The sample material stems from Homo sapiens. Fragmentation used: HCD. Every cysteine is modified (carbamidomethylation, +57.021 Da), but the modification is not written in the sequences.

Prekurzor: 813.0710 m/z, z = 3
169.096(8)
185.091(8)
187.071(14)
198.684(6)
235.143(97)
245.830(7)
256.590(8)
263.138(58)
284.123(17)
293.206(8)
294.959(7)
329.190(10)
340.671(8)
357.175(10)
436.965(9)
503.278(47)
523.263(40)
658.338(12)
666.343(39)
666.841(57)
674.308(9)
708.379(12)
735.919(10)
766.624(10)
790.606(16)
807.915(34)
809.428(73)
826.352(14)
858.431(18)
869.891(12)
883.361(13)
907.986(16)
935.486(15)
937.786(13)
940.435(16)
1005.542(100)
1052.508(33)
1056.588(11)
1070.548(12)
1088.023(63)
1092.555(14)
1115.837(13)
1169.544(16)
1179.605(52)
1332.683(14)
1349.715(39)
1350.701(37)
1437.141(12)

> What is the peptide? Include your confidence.
VYACEVTHQGLSSPVTKSFNRG
P(correct): 99%

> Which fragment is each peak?
185.091 = internal SP, 235.143 = a2, 263.138 = b2, 503.278 = y9(2+), 666.343 = y13-H2O(2+), 666.841 = y13-NH3(2+), 708.379 = y6, 807.915 = y15(2+), 809.428 = y7, 858.431 = y16(2+), 907.986 = y17(2+), 1005.542 = y9, 1052.508 = y19(2+), 1088.023 = y20(2+), 1092.555 = y10, 1169.544 = y21(2+), 1179.605 = y11, 1332.683 = y13-NH3, 1349.715 = y13

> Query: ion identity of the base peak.
At m/z 1005.542: y9, corresponding to the last 9 residues (PVTKSFNRG), charge 1+.

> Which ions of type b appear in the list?
b2.

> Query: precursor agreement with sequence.
theoretical_mz=813.0691; error=+2.3 ppm.

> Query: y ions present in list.
y6, y7, y9, y10, y11, y13, y15, y16, y17, y19, y20 and y21.